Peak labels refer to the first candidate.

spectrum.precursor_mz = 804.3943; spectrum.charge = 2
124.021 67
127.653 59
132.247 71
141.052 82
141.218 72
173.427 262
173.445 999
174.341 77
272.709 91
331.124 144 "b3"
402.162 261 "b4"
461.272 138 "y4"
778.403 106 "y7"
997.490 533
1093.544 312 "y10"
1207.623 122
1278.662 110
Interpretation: DSQALSEVTTDKGEK
Certainty: 0.90
Lower-ranked matches: none in contention
Formula: C65H110N18O29
Bonds covered: 5 of 14
Protein match: Pericentrin (Pcnt, P48725)
Organism: Mus musculus
Precursor neutral mass: 1606.774 Da
Residues whose order the peaks leave open: D1-Q3, S6-V8, T9-D11, K12-K15

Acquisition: Species sampled: Mus musculus. Testis lysate IP with SLX/SLXL1 antibody on protein A Dynabeads, on-bead trypsin digestion, C18 desalting, nano LC (C18 50 cm, 180 min gradient), Orbitrap Fusion, data-dependent CID. Sample conditions: material: testis lysate; treatment: SLX/SLXL1 antibody immunoprecipitation. Protein digestion was performed with trypsin. Method used for fragmentation: HCD.